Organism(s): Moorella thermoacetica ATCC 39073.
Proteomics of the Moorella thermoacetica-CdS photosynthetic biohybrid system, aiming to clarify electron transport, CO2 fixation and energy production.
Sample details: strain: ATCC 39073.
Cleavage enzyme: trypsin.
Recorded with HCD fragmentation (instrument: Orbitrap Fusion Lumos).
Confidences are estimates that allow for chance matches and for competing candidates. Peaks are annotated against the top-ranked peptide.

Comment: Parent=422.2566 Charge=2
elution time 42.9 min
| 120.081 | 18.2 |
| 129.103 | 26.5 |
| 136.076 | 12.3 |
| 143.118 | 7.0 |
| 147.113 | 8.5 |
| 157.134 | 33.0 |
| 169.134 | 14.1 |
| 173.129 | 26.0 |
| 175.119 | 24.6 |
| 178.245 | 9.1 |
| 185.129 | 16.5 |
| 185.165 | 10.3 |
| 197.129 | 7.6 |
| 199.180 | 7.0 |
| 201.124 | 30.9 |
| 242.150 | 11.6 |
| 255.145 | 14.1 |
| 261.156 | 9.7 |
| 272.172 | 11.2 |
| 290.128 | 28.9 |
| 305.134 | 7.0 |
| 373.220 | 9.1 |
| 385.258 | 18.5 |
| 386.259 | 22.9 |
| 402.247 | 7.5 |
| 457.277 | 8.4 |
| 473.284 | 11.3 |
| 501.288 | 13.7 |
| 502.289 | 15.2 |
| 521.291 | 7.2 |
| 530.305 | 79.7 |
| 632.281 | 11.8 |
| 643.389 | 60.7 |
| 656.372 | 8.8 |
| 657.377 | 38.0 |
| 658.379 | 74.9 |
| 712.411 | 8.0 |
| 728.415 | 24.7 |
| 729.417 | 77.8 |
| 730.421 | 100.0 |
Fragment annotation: y1 +R = 175.12; y3 +LN = 402.25; y4 +A = 473.28; y5 +G = 530.31; y6 +L = 643.39; y7 +S = 730.42; b2 +IS = 201.12; y7-H2O = 712.41; a2 = 173.13; internal LGA = 242.15
Peptide: ISLGALNR
Chance of being right: 0.99
Runners-up: none in contention
Modified residues: none
Elemental formula: C36H66N12O11
Intensity explained: 39%
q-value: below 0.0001
Precursor neutral mass: 842.499 Da
Residues the ladder does not order: L6-N7